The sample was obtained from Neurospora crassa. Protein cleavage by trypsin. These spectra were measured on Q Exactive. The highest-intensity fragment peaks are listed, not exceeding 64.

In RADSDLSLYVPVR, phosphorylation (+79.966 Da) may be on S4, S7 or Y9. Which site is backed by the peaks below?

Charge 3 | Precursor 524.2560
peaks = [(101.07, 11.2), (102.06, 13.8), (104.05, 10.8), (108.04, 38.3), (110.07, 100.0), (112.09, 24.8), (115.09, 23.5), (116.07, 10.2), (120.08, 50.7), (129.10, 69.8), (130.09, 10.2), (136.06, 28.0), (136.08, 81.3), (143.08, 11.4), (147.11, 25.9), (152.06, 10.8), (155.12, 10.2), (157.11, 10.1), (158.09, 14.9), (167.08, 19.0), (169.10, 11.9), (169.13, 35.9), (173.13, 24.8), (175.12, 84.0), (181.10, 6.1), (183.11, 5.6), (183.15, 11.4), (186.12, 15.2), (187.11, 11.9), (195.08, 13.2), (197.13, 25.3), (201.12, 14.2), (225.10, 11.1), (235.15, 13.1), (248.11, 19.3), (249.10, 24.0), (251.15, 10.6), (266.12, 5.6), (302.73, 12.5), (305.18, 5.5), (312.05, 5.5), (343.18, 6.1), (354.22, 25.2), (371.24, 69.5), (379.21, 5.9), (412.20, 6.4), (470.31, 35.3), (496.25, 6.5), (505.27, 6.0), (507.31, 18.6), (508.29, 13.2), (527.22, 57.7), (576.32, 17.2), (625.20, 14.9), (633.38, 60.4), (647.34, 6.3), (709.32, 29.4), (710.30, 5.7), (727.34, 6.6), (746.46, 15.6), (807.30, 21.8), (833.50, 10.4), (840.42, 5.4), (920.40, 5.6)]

Modified at S4: RADS[Phospho]DLSLYVPVR. ion(s): b(5) at 625.20 and y(7) at 833.50 | fits: S4 | does not fit: S7. With the modification on S4 there is a fit to b(5) at 625.20, y(5) at 633.38 and y(6) at 746.46; with it on Y9 there is not.

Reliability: 0.90
Peak assignments: 112.09: immonium R-NH3, 136.08: immonium Y, 157.11: y(1)-H2O, 158.09: y(1)-NH3, 175.12: y(1), 186.12: y(3)^2, 343.18: b(3), 354.22: y(3)-NH3, 371.24: y(3), 412.20: b(4)-H3PO4, 470.31: y(4), 527.22: b(5)-H3PO4, 625.20: b(5), 633.38: y(5), 727.34: b(7)-H3PO4, 746.46: y(6), 807.30: b(7)-H2O, 833.50: y(7), 840.42: b(8)-H3PO4, 920.40: b(8)-H2O